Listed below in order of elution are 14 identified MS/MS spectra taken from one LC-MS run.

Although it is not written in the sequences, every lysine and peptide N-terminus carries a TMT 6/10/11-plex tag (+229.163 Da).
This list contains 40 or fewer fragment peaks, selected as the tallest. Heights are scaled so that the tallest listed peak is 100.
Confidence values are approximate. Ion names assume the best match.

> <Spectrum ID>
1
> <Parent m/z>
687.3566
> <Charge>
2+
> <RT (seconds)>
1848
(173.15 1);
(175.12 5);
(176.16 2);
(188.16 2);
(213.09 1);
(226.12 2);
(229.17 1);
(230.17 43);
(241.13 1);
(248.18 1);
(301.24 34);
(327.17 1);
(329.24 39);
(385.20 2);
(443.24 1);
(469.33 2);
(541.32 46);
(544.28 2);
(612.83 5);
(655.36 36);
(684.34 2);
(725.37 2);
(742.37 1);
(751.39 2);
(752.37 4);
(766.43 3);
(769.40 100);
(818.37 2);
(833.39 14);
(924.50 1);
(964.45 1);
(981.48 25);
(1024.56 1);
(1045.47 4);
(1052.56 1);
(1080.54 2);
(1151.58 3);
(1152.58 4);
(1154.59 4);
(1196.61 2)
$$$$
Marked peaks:
- 175.12: y1 +R
- 833.39: y7
- 1045.47: y9 +PD
- 329.24: b1 +V
- 541.32: b3 +PD
- 766.43: b5 +PQ
- 924.50: b7 +TG
- 1052.56: b8 +Q
- 443.24: y4-CH4SO
- 544.28: y5-CH4SO
- 769.40: y7-CH4SO
- 981.48: y9-CH4SO
- 301.24: a1
- 1024.56: a8
- 655.36: p-CH4SO²⁺
- 327.17: PQT internal
- 230.17: intact tag
Suggested sequence: VPDPQTGQM(+15.99)R, secure
Calculated monoisotopic mass: 1372.6972 Da
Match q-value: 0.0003

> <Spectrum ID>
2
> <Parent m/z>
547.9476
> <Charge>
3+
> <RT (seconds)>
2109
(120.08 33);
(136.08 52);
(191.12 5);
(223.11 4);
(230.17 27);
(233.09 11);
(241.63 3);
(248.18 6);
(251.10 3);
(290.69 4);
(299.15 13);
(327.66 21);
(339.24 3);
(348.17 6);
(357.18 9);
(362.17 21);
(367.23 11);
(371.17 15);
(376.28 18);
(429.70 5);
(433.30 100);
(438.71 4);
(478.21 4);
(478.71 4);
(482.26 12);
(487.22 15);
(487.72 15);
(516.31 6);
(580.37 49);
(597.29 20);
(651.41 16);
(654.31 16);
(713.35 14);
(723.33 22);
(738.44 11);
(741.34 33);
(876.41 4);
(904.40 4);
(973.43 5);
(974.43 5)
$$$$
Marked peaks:
- 376.28: y1 +K
- 433.30: y2 +G
- 580.37: y3 +F
- 290.69: y3²⁺
- 651.41: y4 +A
- 738.44: y5 +S
- 367.23: b1 +H
- 482.26: b2 +D
- 241.63: b2²⁺
- 597.29: b3 +D
- 299.15: b3²⁺
- 654.31: b4 +G
- 327.66: b4²⁺
- 741.34: b5 +S
- 371.17: b5²⁺
- 904.40: b6 +Y
- 723.33: b5-H2O
- 362.17: b5-H2O²⁺
- 973.43: b7-H2O
- 487.22: b7-H2O²⁺
- 339.24: a1
- 713.35: a5
- 876.41: a6
- 223.11: SY-CO internal
- 233.09: SY-H2O internal
- 251.10: SY internal
- 120.08: imm(F)
- 136.08: imm(Y)
- 230.17: intact tag
- 487.72: b7-H2O²⁺ iso1
- 974.43: b7-H2O iso1
Suggested sequence: HDDGSYSAFGK, secure
Calculated monoisotopic mass: 1640.8200 Da
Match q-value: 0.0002

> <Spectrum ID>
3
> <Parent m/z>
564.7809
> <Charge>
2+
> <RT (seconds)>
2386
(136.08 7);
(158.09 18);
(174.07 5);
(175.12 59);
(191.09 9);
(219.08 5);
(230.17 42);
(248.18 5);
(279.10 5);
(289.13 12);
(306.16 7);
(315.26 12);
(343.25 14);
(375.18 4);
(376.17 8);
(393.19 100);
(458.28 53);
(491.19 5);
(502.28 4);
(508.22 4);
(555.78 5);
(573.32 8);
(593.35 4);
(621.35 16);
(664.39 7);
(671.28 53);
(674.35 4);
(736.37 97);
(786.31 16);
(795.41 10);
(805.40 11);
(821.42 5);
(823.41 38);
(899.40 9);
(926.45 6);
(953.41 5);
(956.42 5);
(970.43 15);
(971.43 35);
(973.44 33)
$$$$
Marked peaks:
- 175.12: y1 +R
- 306.16: y2 +M
- 393.19: y3 +S
- 508.22: y4 +D
- 671.28: y5 +Y
- 786.31: y6 +D
- 343.25: b1 +L
- 458.28: b2 +D
- 621.35: b3 +Y
- 736.37: b4 +D
- 823.41: b5 +S
- 158.09: y1-NH3
- 289.13: y2-NH3
- 375.18: y3-H2O
- 376.17: y3-NH3
- 491.19: y4-NH3
- 805.40: b5-H2O
- 315.26: a1
- 593.35: a3
- 795.41: a5
- 555.78: p-H2O²⁺
- 191.09: SM-CO internal
- 219.08: SM internal
- 279.10: DY internal
- 136.08: imm(Y)
- 230.17: intact tag
Suggested sequence: LDYDSMR, secure
Calculated monoisotopic mass: 1127.5484 Da
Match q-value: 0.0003

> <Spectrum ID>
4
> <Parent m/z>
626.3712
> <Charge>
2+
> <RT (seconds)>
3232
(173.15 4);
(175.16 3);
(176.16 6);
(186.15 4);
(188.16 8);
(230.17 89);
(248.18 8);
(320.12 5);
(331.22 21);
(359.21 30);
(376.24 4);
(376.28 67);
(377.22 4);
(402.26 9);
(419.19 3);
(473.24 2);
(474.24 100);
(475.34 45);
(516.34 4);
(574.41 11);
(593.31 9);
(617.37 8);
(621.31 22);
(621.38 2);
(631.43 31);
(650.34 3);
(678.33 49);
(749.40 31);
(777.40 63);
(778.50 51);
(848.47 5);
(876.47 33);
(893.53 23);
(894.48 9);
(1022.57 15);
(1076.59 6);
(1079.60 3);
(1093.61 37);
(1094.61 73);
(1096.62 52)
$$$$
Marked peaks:
- 376.28: y1 +K
- 475.34: y2 +V
- 574.41: y3 +V
- 631.43: y4 +G
- 778.50: y5 +F
- 893.53: y6 +D
- 359.21: b1 +E
- 474.24: b2 +D
- 621.31: b3 +F
- 678.33: b4 +G
- 777.40: b5 +V
- 876.47: b6 +V
- 331.22: a1
- 593.31: a3
- 650.34: a4
- 749.40: a5
- 848.47: a6
- 617.37: p-H2O²⁺
- 320.12: DFG internal
- 419.19: DFGV internal
- 230.17: intact tag
Suggested sequence: EDFGVVK, secure
Calculated monoisotopic mass: 1250.7276 Da
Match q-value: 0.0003

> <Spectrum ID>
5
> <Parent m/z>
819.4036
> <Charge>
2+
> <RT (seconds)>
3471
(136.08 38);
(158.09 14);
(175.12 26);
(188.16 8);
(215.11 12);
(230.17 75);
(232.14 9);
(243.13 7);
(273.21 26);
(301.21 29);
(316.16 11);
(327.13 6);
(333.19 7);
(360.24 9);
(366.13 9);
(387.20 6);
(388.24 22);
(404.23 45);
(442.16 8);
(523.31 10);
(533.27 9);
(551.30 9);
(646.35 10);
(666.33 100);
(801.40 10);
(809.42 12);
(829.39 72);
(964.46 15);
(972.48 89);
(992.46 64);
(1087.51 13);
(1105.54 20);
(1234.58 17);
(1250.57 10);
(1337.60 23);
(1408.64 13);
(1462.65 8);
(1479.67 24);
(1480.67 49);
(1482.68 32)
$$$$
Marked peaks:
- 175.12: y1 +R
- 232.14: y2 +G
- 333.19: y3 +T
- 404.23: y4 +A
- 533.27: y5 +E
- 646.35: y6 +L
- 809.42: y7 +Y
- 972.48: y8 +Y
- 1087.51: y9 +D
- 1250.57: y10 +Y
- 1337.60: y11 +S
- 301.21: b1 +A
- 388.24: b2 +S
- 551.30: b3 +Y
- 666.33: b4 +D
- 829.39: b5 +Y
- 992.46: b6 +Y
- 1105.54: b7 +L
- 1234.58: b8 +E
- 158.09: y1-NH3
- 215.11: y2-NH3
- 316.16: y3-NH3
- 387.20: y4-NH3
- 273.21: a1
- 360.24: a2
- 523.31: a3
- 801.40: a5
- 964.46: a6
- 243.13: LE internal
- 327.13: YY internal
- 366.13: SYD internal
- 442.16: YDY internal
- 136.08: imm(Y)
- 230.17: intact tag
Suggested sequence: ASYDYYLEATGR, secure
Calculated monoisotopic mass: 1636.7936 Da
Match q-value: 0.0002

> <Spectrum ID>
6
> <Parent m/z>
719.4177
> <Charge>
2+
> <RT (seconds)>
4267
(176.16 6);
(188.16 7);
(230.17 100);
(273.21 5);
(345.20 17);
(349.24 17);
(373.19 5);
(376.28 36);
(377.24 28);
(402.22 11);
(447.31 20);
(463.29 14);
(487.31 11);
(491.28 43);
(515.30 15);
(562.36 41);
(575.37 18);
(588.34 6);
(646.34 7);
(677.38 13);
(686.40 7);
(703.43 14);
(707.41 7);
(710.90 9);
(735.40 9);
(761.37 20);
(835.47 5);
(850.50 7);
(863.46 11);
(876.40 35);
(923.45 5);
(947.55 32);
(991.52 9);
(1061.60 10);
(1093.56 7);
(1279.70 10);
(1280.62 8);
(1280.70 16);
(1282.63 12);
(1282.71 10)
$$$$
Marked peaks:
- 376.28: y1 +K
- 447.31: y2 +A
- 575.37: y3 +Q
- 703.43: y4 +Q
- 850.50: y5 +F
- 947.55: y6 +P
- 1061.60: y7 +N
- 377.24: b1 +F
- 491.28: b2 +N
- 588.34: b3 +P
- 735.40: b4 +F
- 863.46: b5 +Q
- 991.52: b6 +Q
- 686.40: y4-NH3
- 349.24: a1
- 463.29: a2
- 707.41: a4
- 835.47: a5
- 710.90: p-NH3²⁺
- 373.19: PFQ internal
- 230.17: intact tag
Suggested sequence: FNPFQQAK, secure
Calculated monoisotopic mass: 1436.8182 Da
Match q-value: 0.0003
Further peaks fit a co-eluting peptide: DGLMDDWK [z=2] - b2 402.22, b3 515.30, y2 562.36, b4 646.34, y3 677.38, b5 761.37, b6 876.40, y5 923.45, y7 1093.56

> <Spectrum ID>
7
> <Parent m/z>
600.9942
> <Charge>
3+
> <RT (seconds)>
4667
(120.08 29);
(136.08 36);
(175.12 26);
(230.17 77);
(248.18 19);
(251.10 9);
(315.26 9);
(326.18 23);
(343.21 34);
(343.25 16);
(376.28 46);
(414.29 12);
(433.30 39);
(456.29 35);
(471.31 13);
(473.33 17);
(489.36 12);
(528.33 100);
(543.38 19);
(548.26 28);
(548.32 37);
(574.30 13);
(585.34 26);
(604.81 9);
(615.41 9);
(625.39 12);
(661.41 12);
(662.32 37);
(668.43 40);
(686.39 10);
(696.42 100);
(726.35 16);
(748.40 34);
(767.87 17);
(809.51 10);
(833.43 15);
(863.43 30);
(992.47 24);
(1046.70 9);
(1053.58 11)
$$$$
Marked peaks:
- 175.12: y1 +R
- 343.21: y3 +PA
- 456.29: y4 +L
- 585.34: y5 +E
- 748.40: y6 +Y
- 863.43: y7 +D
- 992.47: y8 +E
- 343.25: b1 +L
- 414.29: b2 +A
- 471.31: b3 +G
- 528.33: b4 +G
- 625.39: b5 +P
- 696.42: b6 +A
- 809.51: b7 +I
- 1053.58: b9 +ED
- 326.18: y3-NH3
- 315.26: a1
- 668.43: a6
- 136.08: imm(Y)
- 230.17: intact tag
Suggested sequence: LAGGPAIEDYELPAR, secure
Calculated monoisotopic mass: 1799.9621 Da
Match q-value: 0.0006

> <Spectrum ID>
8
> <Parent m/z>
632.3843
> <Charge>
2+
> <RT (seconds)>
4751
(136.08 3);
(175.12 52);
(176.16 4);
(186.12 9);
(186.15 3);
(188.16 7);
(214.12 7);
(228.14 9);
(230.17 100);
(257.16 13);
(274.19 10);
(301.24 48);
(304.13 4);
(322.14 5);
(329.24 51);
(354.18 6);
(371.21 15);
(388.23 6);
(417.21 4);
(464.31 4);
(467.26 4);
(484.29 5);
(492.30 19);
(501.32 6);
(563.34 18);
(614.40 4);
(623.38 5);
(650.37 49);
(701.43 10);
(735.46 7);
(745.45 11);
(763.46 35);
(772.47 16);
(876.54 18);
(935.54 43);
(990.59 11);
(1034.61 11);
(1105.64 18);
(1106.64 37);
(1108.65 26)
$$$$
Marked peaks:
- 175.12: y1 +R
- 274.19: y2 +V
- 388.23: y3 +N
- 501.32: y4 +L
- 614.40: y5 +I
- 701.43: y6 +S
- 772.47: y7 +A
- 935.54: y8 +Y
- 329.24: b1 +V
- 492.30: b2 +Y
- 563.34: b3 +A
- 650.37: b4 +S
- 763.46: b5 +I
- 876.54: b6 +L
- 990.59: b7 +N
- 257.16: y2-NH3
- 371.21: y3-NH3
- 484.29: y4-NH3
- 745.45: b5-H2O
- 301.24: a1
- 464.31: a2
- 735.46: a5
- 623.38: p-H2O²⁺
- 186.12: NV-CO internal
- 214.12: NV internal
- 228.14: LN internal
- 304.13: YAS-H2O internal
- 322.14: YAS internal
- 136.08: imm(Y)
- 230.17: intact tag
Suggested sequence: VYASILNVR, secure
Calculated monoisotopic mass: 1262.7550 Da
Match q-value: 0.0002

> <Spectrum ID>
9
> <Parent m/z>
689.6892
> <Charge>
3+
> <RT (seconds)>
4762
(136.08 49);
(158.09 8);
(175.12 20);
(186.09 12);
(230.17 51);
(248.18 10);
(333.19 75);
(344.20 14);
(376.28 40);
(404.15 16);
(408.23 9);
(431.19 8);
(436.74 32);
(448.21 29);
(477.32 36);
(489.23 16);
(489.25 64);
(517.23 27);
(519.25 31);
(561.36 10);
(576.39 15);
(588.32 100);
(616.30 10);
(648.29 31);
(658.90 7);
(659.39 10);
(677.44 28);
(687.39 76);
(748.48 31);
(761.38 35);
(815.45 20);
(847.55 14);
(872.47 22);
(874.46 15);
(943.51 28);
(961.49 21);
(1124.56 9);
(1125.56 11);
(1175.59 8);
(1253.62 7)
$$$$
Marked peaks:
- 175.12: y1 +R
- 333.19: y3 +GT
- 448.21: y4 +D
- 519.25: y5 +A
- 648.29: y6 +E
- 761.38: y7 +I
- 874.46: y8 +L
- 961.49: y9 +S
- 1124.56: y10 +Y
- 489.25: b3 +SGD
- 588.32: b4 +V
- 687.39: b5 +V
- 815.45: b6 +Q
- 872.47: b7 +G
- 943.51: b8 +A
- 158.09: y1-NH3
- 431.19: y4-NH3
- 1175.59: b10-H2O
- 659.39: a5
- 186.09: QG internal
- 136.08: imm(Y)
- 230.17: intact tag
- 1125.56: y10 iso1
Suggested sequence: SGDVVQGAYSLIEADGTR, secure
Calculated monoisotopic mass: 2066.0483 Da
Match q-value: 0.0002

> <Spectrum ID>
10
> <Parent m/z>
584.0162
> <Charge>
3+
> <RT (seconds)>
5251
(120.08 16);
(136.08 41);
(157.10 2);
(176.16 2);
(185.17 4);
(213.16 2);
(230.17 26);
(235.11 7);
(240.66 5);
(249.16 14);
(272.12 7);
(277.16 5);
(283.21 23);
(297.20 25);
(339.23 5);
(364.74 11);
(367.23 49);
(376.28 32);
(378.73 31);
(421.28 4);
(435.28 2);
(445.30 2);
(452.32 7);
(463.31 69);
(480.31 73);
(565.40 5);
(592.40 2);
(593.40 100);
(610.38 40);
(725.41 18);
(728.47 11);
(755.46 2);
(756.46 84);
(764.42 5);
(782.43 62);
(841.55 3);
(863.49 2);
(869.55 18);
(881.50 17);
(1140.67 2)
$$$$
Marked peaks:
- 376.28: y1 +K
- 463.31: y2 +S
- 610.38: y3 +F
- 725.41: y4 +D
- 782.43: y5 +G
- 881.50: y6 +V
- 367.23: b1 +H
- 480.31: b2 +I
- 240.66: b2²⁺
- 593.40: b3 +I
- 297.20: b3²⁺
- 756.46: b4 +Y
- 378.73: b4²⁺
- 869.55: b5 +I
- 435.28: b5²⁺
- 1140.67: b8 +VGD
- 445.30: y2-H2O
- 764.42: y5-H2O
- 863.49: y6-H2O
- 339.23: a1
- 452.32: a2
- 565.40: a3
- 728.47: a4
- 841.55: a5
- 157.10: VG internal
- 185.17: IV-CO internal
- 213.16: IV internal
- 235.11: FS internal
- 249.16: IY-CO internal
- 272.12: VGD internal
- 277.16: IY internal
- 120.08: imm(F)
- 136.08: imm(Y)
- 230.17: intact tag
Suggested sequence: HIIYIVGDFSK, secure
Calculated monoisotopic mass: 1749.0231 Da
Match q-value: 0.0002

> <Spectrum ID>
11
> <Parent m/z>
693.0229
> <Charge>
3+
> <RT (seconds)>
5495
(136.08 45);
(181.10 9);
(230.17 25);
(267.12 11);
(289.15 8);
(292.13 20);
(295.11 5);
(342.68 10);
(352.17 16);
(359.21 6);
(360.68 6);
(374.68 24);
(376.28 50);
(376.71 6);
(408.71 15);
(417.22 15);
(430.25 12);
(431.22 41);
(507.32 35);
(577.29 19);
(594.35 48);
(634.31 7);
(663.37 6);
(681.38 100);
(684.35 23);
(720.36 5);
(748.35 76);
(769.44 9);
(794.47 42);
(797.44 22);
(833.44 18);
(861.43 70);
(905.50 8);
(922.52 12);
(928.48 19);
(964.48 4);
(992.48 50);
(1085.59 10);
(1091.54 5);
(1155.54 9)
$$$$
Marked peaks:
- 376.28: y1 +K
- 507.32: y2 +M
- 594.35: y3 +S
- 681.38: y4 +S
- 794.47: y5 +L
- 922.52: y6 +Q
- 1085.59: y7 +Y
- 359.21: b1 +E
- 430.25: b2 +A
- 577.29: b3 +M(+15.99)
- 634.31: b4 +G
- 748.35: b5 +N
- 861.43: b6 +I
- 992.48: b7 +M
- 1155.54: b8 +Y
- 663.37: y4-H2O
- 905.50: y6-NH3
- 684.35: b5-CH4SO
- 797.44: b6-CH4SO
- 928.48: b7-CH4SO
- 1091.54: b8-CH4SO
- 720.36: a5
- 833.44: a6
- 964.48: a7
- 267.12: MY-CO internal
- 292.13: YQ internal
- 295.11: MY internal
- 136.08: imm(Y)
- 230.17: intact tag
Suggested sequence: EAM(+15.99)GNIMYQLSSMK, secure
Calculated monoisotopic mass: 2076.0460 Da
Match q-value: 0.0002

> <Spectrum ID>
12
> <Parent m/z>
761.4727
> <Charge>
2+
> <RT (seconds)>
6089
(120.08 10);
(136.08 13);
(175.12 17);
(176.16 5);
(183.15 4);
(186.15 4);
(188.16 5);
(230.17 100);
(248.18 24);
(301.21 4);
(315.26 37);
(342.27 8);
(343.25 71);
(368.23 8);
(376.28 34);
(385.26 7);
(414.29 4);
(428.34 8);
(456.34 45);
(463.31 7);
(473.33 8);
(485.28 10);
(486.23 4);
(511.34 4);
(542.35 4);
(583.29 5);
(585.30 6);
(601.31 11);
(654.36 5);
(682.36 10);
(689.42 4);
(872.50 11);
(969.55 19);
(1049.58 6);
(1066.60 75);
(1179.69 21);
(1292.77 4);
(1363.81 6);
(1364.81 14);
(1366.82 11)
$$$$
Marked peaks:
- 175.12: y1 +R
- 385.26: y3 +PL
- 872.50: y8
- 969.55: y9 +P
- 485.28: y9²⁺
- 1066.60: y10 +P
- 1179.69: y11 +L
- 343.25: b1 +I
- 456.34: b2 +L
- 368.23: y3-NH3
- 1049.58: y10-NH3
- 315.26: a1
- 428.34: a2
- 486.23: PPAGY internal
- 583.29: PPPAGY internal
- 585.30: PPAGYV internal
- 136.08: imm(Y)
- 230.17: intact tag
Suggested sequence: ILPPPAGYVPLR, secure
Calculated monoisotopic mass: 1520.9282 Da
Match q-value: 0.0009

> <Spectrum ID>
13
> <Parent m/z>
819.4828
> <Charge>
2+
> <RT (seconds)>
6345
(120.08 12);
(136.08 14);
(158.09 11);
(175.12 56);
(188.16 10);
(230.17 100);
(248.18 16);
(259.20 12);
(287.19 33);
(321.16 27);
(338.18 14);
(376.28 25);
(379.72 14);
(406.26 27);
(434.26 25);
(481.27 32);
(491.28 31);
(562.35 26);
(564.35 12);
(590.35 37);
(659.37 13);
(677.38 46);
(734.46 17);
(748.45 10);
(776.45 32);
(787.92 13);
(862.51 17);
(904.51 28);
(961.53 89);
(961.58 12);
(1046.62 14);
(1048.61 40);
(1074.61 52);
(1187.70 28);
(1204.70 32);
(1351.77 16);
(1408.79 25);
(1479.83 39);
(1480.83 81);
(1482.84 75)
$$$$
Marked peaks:
- 175.12: y1 +R
- 338.18: y2 +Y
- 564.35: y4 +II
- 734.46: y6 +GI
- 862.51: y7 +Q
- 961.58: y8 +V
- 1048.61: y9 +S
- 1204.70: y11 +GV
- 1351.77: y12 +F
- 287.19: b1 +G
- 434.26: b2 +F
- 491.28: b3 +G
- 590.35: b4 +V
- 677.38: b5 +S
- 776.45: b6 +V
- 904.51: b7 +Q
- 961.53: b8 +G
- 1074.61: b9 +I
- 1187.70: b10 +I
- 158.09: y1-NH3
- 321.16: y2-NH3
- 659.37: b5-H2O
- 259.20: a1
- 406.26: a2
- 562.35: a4
- 748.45: a6
- 1046.62: a9
- 120.08: imm(F)
- 136.08: imm(Y)
- 230.17: intact tag
Suggested sequence: GFGVSVQGIIIYR, secure
Calculated monoisotopic mass: 1636.9504 Da
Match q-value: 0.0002

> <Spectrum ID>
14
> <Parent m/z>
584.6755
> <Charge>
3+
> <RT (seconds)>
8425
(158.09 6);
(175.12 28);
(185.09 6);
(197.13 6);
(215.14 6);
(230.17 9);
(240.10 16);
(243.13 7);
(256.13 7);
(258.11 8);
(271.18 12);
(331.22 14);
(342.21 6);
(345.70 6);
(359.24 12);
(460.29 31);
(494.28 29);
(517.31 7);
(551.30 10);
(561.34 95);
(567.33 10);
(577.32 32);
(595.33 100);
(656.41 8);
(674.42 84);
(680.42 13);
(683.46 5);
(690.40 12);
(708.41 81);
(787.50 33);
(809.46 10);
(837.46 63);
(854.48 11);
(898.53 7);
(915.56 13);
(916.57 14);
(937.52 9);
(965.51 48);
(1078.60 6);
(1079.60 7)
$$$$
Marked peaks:
- 175.12: y1 +R
- 359.24: y3 +AL
- 460.29: y4 +T
- 561.34: y5 +T
- 674.42: y6 +L
- 787.50: y7 +L
- 915.56: y8 +Q
- 331.22: b1 +T
- 494.28: b2 +Y
- 595.33: b3 +T
- 708.41: b4 +L
- 837.46: b5 +E
- 965.51: b6 +Q
- 1078.60: b7 +L
- 158.09: y1-NH3
- 271.18: y2-NH3
- 342.21: y3-NH3
- 656.41: y6-H2O
- 898.53: y8-NH3
- 577.32: b3-H2O
- 690.40: b4-H2O
- 567.33: a3
- 680.42: a4
- 809.46: a5
- 937.52: a6
- 197.13: TL-H2O internal
- 215.14: TL internal
- 240.10: EQ-H2O internal
- 243.13: LE internal
- 258.11: EQ internal
- 230.17: intact tag
- 916.57: y8 iso1
- 1079.60: b7 iso1
Suggested sequence: TYTLEQLLTTALR, secure
Calculated monoisotopic mass: 1751.0032 Da
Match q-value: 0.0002

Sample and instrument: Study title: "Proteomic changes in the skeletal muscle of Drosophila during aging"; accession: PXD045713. In terms of species, the sample is from Drosophila melanogaster. Recorded for this sample: run type: fraction series; strain: w1118; material: thorax (skeletal muscle), male; mixed conditions: age 1 week and 8 weeks; fraction: 13. Enzymatic digestion was performed using trypsin. Instrument: Orbitrap Fusion (fragmentation by HCD).